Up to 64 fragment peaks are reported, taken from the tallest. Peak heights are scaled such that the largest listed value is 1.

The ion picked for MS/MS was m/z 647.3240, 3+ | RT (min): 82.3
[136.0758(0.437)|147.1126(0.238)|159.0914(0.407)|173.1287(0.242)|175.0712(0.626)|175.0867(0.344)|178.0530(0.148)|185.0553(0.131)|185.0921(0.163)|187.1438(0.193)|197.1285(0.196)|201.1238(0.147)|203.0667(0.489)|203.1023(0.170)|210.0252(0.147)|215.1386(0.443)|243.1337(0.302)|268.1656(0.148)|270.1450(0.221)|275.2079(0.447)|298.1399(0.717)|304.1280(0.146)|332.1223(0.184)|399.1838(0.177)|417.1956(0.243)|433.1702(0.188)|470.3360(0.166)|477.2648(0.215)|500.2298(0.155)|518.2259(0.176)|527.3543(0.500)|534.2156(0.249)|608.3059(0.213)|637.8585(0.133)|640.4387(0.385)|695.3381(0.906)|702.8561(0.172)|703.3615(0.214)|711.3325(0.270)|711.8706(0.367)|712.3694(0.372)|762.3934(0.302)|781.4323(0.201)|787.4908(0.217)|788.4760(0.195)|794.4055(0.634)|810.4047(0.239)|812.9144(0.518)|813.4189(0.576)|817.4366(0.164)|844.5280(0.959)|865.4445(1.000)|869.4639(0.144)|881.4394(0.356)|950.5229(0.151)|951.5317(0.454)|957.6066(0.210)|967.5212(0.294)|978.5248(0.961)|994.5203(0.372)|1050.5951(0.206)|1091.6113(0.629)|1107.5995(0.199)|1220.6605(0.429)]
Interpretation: DSITTW[Oxidation]EILAVSMSDKK
Confidence: 0.60
Not ruled out: DSITTWEILAVSM[Oxidation]SDKK, 0.25
From protein: Complement C3 (C3, P01024)
What each peak is, assuming the first: y8 = 865.4445; y9 = 978.5248; y6 = 695.3381; b3-H2O = 298.1399; y7 = 794.4055; y10 = 1091.6113; a2 = 175.0712; y14++ isotope = 813.4189; y14++ = 812.9144; b2 = 203.0667; y2 = 275.2079; int(IT) = 215.1386; y11 = 1220.6605; immonium W = 159.0914; y12++ isotope = 712.3694; y12++ = 711.8706; y13++ = 762.3934; int(EI) = 243.1337; int(TTW[Oxidation]E) = 534.2156; b4 = 417.1956; int(SI-CO) = 173.1287; y1 = 147.1126; y4 = 477.2648; y12-NH3++ = 703.3615; y5 = 608.3059; int(IT-H2O) = 197.1285; int(IT-CO) = 187.1438; int(TW[Oxidation]E) = 433.1702; int(W[Oxidation]E) = 332.1223; b4-H2O = 399.1838; y12-H2O++ = 702.8561; int(TT) = 203.1023; int(TT-H2O) = 185.0921; b5-H2O = 500.2298; int(SI) = 201.1238; int(TW[Oxidation]) = 304.1280; y15++ = 869.4639; b2-H2O = 185.0553

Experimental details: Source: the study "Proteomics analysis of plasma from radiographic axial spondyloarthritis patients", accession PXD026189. The sample derives from Homo sapiens. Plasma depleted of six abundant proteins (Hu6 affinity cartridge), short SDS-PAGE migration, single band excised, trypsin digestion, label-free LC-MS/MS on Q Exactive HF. Sample details: material: depleted plasma; time: baseline; treatment: none (pre-treatment); clinical group: axial spondyloarthritis, non-responder. Digestion of the proteins employed trypsin. What were the spectra measured on? Q Exactive HF.